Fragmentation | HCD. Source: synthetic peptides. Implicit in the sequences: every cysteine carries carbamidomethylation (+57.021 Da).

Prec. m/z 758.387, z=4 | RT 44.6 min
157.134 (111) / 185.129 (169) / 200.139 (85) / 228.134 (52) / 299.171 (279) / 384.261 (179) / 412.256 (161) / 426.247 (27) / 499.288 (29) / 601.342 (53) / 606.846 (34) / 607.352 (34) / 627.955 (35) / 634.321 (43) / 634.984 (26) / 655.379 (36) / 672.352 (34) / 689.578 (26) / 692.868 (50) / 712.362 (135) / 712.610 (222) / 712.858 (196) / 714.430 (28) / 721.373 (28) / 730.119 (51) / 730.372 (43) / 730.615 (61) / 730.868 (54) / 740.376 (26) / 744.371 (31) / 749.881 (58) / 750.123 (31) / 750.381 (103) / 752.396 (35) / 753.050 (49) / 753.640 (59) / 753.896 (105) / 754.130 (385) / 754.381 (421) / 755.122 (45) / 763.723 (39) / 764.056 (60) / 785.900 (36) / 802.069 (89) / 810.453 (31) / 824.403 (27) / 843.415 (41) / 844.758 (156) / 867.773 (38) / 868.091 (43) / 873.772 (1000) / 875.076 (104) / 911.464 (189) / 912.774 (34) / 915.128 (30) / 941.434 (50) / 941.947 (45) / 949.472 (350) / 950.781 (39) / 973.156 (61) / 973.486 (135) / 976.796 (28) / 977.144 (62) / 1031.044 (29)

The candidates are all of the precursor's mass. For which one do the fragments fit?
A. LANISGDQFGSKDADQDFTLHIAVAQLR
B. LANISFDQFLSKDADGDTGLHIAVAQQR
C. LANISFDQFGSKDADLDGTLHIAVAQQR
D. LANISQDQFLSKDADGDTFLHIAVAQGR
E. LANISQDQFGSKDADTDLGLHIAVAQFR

The answer is LANISQDQFLSKDADGDTFLHIAVAQGR, option D.

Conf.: 99%
Fragment ions:
a2 157.134
b2 185.129
internal NI-CO 200.139
internal NI 228.134
b3 299.171
a4 384.261
b4 412.256
y8++ 426.247
b5 499.288
y6 601.342
y11++ 606.846
y11++ M+1 607.352
y18+++ 634.321
y13++ 692.868
y26++++ 712.362
y26++++ M+1 712.610
y26++++ M+2 712.858
y7 714.430
y27++++ 730.119
y27++++ M+1 730.372
b13++ 730.868
y14++ 750.381
prec-H2O++++ 753.896
prec-NH3++++ 754.130
prec-NH3++++ M+1 754.381
y21+++ 763.723
y21+++ M+1 764.056
y15++ 785.900
y22+++ 802.069
y16++ 843.415
y23+++ 844.758
y24+++ 873.772
y25+++ 911.464
y26+++ 949.472
y27+++ 973.156
y27+++ M+1 973.486